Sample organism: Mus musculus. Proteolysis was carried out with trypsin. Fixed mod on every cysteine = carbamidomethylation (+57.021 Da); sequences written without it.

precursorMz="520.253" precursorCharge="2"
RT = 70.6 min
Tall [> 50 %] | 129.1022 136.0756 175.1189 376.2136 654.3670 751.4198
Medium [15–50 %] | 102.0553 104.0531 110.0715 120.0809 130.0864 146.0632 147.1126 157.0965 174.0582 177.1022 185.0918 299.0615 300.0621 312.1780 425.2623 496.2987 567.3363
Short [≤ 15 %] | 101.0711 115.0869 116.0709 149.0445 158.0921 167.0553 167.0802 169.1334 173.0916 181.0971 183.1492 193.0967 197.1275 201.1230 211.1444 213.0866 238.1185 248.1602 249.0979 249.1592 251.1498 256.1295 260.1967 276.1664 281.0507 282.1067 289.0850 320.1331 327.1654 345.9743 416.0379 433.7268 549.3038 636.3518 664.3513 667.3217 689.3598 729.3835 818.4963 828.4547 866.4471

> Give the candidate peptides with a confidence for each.
[Acetyl]-MDPSAALHR (very high)

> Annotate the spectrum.
104.0531 M immonium | 110.0715 H immonium | 146.0632 a_1 | 157.0965 int PS-CO | 158.0921 y_1-NH3 | 167.0802 int PS-H2O | 174.0582 b_1 | 175.1189 y_1 | 185.0918 int PS | 213.0866 int DP | 238.1185 int PSA-H2O | 251.1498 int LH | 256.1295 int PSA | 289.0850 b_2 | 312.1780 y_2 | 327.1654 int PSAA | 376.2136 y_7(2+) | 425.2623 y_3 | 433.7268 y_8(2+) | 496.2987 y_4 | 567.3363 y_5 | 636.3518 y_6-H2O | 654.3670 y_6 | 751.4198 y_7 | 866.4471 y_8

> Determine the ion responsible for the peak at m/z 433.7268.
The ion at m/z 433.7268 is y_8(2+), corresponding to the last 8 residues (DPSAALHR), charge 2+.

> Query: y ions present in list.
y1, y2, y3, y4, y5, y6, y7 and y8.

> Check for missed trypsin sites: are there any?
None.